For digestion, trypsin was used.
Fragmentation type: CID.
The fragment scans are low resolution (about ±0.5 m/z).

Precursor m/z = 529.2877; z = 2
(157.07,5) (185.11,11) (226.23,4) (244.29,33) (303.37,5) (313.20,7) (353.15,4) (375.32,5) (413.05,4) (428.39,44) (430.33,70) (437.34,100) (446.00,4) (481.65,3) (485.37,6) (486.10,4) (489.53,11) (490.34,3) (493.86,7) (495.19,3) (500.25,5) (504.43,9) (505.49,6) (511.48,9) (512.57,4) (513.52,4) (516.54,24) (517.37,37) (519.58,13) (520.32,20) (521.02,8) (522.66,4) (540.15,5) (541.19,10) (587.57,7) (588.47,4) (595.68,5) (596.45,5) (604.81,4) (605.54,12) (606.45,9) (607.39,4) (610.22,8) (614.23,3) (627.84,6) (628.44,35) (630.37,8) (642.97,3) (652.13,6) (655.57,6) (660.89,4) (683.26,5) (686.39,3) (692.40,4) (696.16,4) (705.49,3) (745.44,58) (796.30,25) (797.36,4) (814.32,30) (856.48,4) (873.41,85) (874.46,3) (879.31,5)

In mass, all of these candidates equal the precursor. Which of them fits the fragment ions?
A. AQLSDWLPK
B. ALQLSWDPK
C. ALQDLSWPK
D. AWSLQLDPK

C, that is, ALQDLSWPK. Matched b and y fragment ions: 5 for A, 9 for B, 14 for C and 3 for D.

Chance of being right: 99%
Explained peaks:
y7²⁺: 437.34
y7: 873.41
y3: 430.33
y6: 745.44
b4: 428.39
y4: 517.37
b6: 628.44
y2: 244.29
b7: 814.32
b7-H2O: 796.30
precursor-H2O²⁺: 520.32
b2: 185.11
b5: 541.19
y5: 630.37
b6-H2O: 610.22
b3: 313.20
a2: 157.07
y4-NH3: 500.25
y2-H2O: 226.23
y7-NH3: 856.48
y7 13C: 874.46